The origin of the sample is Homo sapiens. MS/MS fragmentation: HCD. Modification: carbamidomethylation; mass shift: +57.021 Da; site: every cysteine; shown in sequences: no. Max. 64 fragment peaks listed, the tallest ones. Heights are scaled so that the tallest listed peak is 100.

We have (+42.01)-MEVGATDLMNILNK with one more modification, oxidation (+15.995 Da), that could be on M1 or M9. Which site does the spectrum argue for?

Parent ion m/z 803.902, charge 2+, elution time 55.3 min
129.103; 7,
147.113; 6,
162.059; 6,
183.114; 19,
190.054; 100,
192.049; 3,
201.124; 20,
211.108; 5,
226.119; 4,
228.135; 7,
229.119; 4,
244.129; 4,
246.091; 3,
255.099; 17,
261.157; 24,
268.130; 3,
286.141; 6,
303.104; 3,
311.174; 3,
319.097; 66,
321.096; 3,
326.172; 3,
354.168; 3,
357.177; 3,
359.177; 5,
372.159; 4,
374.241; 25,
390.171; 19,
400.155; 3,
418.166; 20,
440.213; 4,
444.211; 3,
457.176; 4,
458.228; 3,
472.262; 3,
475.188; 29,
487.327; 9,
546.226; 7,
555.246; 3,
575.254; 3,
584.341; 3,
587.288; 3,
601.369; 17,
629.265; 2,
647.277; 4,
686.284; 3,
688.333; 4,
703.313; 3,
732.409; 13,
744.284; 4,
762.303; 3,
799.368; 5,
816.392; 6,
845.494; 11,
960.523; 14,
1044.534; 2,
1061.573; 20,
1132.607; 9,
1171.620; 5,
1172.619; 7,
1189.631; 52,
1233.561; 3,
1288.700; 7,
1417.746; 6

Position of the modification: M1. Written out: (+42.01)-M(+15.99)EVGATDLMNILNK. Looking at b1 at 190.054, b2 at 319.097 and y11 at 1189.631, the match is with M1, not with M9.

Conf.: 0.99
Peak identities: y1-H2O 129.10, y1 147.11, a1 162.06, b1 190.05, internal EV-CO 201.12, internal EV-H2O 211.11, internal NI 228.14, internal EV 229.12, y2-NH3 244.13, internal MN 246.09, b2-CH4SO 255.10, y2 261.16, internal EVG-H2O 268.13, internal EVG 286.14, b2 319.10, b3-CH4SO 354.17, internal EVGA 357.18, internal LMN 359.18, y3 374.24, a3 390.17, b3-H2O 400.16, b3 418.17, b4-H2O 457.18, internal LMNI 472.26, b4 475.19, y4 487.33, b5 546.23, y5-NH3 584.34, y5 601.37, b6-H2O 629.27, b6 647.28, y6 732.41, b7-H2O 744.28, b7 762.30, y7 845.49, y8 960.52, y9 1061.57, y10 1132.61, y11-H2O 1171.62, y11-H2O+i 1172.62, y11 1189.63, b11 1233.56, y12 1288.70, y13 1417.75